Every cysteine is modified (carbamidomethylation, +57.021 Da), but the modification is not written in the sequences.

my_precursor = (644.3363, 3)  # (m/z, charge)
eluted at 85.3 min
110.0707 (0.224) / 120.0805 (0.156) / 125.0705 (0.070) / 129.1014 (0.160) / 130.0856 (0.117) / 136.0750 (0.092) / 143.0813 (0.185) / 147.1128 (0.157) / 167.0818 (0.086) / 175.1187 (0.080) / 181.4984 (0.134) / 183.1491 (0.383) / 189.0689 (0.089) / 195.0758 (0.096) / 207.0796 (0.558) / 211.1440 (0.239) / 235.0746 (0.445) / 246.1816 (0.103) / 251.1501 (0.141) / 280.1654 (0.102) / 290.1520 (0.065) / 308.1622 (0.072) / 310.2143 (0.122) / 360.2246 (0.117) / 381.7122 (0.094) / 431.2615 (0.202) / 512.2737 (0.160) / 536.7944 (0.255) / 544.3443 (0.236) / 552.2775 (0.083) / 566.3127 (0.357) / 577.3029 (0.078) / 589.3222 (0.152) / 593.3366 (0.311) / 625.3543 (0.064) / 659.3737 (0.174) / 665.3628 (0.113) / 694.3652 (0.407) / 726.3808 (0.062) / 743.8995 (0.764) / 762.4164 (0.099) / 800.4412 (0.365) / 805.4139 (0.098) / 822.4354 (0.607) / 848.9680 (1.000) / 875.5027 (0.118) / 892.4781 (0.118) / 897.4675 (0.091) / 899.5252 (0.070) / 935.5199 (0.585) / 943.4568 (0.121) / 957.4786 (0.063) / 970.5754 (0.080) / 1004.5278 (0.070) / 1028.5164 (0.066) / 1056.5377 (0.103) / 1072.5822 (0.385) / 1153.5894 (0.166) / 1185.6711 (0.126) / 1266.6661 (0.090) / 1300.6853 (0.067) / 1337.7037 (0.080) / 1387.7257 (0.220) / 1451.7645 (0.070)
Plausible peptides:
#1 M(ox)SPLVSDLHLYDIANVK (confident, 99%)
Modifications: oxidation on M1
Theoretical neutral mass: 1929.9870 Da
Backbone bonds with an ion: 16 of 16
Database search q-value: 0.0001
Observed mass: 1929.987 Da
Order taken from the database: none
Peak identities: 110.0707 imm. H | 129.1014 y1-H2O | 130.0856 y1-NH3 | 136.0750 imm. Y | 147.1128 y1 | 183.1491 PL-CO internal | 207.0796 a2 | 211.1440 PL internal | 235.0746 b2 | 246.1816 y2 | 251.1501 LH internal | 310.2143 PLV internal | 360.2246 y3 | 431.2615 y4 | 512.2737 PLVSD internal | 536.7944 y9++ | 544.3443 y5 | 566.3127 y15+++ | 593.3366 y10++ | 625.3543 PLVSDL internal | 659.3737 y6 | 694.3652 y12++ | 743.8995 y13++ | 800.4412 y14++ | 805.4139 y7-NH3 | 822.4354 y7 | 848.9680 y15++ | 892.4781 y16++ | 935.5199 y8 | 1072.5822 y9 | 1185.6711 y10 | 1300.6853 y11 | 1387.7257 y12

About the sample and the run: Biological source: Lathyrus oleraceus. Experimental condition: material: chloroplast membrane fraction; extract: sucrose gradient membrane fraction, in-gel tryptic digest. The proteins had been digested by trypsin. Acquisition instrument: Orbitrap Eclipse.